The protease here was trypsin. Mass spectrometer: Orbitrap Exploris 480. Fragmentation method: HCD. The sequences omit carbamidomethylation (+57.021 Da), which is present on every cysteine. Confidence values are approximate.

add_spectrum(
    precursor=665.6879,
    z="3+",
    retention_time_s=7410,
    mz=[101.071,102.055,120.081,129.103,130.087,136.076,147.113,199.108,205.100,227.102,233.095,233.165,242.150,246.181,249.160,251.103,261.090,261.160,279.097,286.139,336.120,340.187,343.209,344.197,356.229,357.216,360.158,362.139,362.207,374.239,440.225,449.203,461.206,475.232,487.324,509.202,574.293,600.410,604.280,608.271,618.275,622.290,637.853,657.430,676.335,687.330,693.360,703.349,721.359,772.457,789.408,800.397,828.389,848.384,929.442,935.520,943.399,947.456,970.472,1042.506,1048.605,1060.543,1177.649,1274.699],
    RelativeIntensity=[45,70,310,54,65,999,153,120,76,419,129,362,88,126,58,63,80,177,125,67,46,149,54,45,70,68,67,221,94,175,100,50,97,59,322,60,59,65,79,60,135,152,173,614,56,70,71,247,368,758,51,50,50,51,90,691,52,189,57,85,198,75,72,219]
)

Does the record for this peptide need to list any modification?
No, none to report.

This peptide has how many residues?
17 residues long.

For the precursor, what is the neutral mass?
M = (m/z − 1.00728) × 3 = 1994.042 Da.

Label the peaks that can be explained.
ion	m/z
y1 +K	147.113
y2 +V	246.181
y3 +Q	374.239
y4 +I	487.324
y5 +I	600.410
y6 +G	657.430
y7 +D	772.457
y8 +Y	935.520
y9 +I	1048.605
y10 +E	1177.649
y11 +P	1274.699
y11 2+	637.853
b2 +LF	261.160
b3 +T	362.207
b5 +ME	622.290
b6 +V	721.359
b8 +PE	947.456
b9 +I	1060.543
y1-H2O	129.103
y1-NH3	130.087
y3-H2O	356.229
y3-NH3	357.216
b3-H2O	344.197
b4-H2O	475.232
b5-H2O	604.280
b6-H2O	703.349
b7-H2O	800.397
b8-H2O	929.442
a2	233.165
a6	693.360
internal PE-CO	199.108
internal TM-CO	205.100
internal PE	227.102
internal TM	233.095
internal IQ	242.150
internal YD-CO	251.103
internal ME	261.090
internal YD	279.097
internal DGI	286.139
internal YDG	336.120
internal PEI	340.187
internal MEV	360.158
internal TME	362.139
internal IYDG	449.203
internal TMEV	461.206
internal PEIYD	618.275
immonium Q	101.071
immonium E	102.055
immonium F	120.081
immonium Y	136.076

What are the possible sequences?
* LFTMEVPEIYDGIIQVK: 99%